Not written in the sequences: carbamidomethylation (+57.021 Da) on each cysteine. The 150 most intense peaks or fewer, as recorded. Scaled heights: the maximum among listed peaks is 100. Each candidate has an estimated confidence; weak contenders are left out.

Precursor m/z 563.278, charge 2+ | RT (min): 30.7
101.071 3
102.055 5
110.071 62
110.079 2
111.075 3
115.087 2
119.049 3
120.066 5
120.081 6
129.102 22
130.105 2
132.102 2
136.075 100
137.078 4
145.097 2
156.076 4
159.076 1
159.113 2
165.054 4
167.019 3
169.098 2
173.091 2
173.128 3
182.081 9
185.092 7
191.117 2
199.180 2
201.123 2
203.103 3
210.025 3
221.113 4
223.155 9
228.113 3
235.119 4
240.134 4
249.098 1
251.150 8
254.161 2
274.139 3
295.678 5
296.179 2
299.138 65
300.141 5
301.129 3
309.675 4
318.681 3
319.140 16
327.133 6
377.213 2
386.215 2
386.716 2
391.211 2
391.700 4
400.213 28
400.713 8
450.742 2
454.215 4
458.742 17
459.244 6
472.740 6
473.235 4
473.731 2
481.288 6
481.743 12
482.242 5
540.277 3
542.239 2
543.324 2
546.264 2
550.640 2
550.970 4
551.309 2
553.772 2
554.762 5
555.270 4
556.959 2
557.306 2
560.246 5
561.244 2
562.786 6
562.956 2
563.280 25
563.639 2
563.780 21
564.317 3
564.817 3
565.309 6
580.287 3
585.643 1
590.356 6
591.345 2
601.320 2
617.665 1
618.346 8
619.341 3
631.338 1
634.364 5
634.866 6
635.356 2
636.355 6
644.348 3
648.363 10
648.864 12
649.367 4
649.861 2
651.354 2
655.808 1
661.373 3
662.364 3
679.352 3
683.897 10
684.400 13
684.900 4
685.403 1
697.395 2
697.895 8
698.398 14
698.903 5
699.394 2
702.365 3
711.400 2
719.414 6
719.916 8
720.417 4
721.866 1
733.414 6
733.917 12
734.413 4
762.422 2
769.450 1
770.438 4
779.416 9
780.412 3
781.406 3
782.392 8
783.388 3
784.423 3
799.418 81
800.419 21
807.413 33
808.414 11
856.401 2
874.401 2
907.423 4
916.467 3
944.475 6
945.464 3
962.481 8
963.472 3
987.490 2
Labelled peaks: 136.08 = immonium Y; 799.42 = y6; 299.14 = a2; 110.07 = immonium H; 807.41 = b6; 400.21 = y6(2+); 563.28 = prec(2+); 563.78 = prec(2+) M+1; 800.42 = y6 M+1; 319.14 = y2; 481.74 = y7(2+); 808.41 = b6 M+1; 182.08 = y1; 779.42 = a6; 400.71 = y6(2+) M+1; 618.35 = internal PRVQH; 782.39 = y6-17; 962.48 = y7; 481.29 = internal PRVQ; 327.13 = b2; 944.48 = b7; 472.74 = b7(2+); 300.14 = a2 M+1; 554.76 = prec-17(2+); 482.24 = y7(2+) M+1; 137.08 = immonium Y M+1; 473.24 = y7-17(2+); 391.70 = y6-17(2+); 679.35 = b5; 301.13 = y2-18; 111.08 = immonium H M+1; 101.07 = immonium Q; 702.37 = y5; 945.46 = y7-17; 580.29 = b4; 254.16 = internal PR; 546.26 = y4
Candidates: {"YYPRVQHY": 0.99}
Mods: none
Calculated mass: 1124.5403 Da
Backbone bonds with an ion: 7 of 7
Protein: Ganglioside-induced differentiation-associated protein 1 (GDAP1, Q8TB36)
Observed mass: 1124.541 Da
Stretches of unproven order: none

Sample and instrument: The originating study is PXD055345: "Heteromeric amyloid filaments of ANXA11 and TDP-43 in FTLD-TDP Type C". Sample from Homo sapiens. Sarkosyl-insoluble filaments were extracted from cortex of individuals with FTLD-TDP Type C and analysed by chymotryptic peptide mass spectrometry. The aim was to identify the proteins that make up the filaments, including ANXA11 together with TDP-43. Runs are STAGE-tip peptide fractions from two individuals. Protease used: chymotrypsin. For these measurements the instrument was Q Exactive Plus and fragmentation was done by HCD.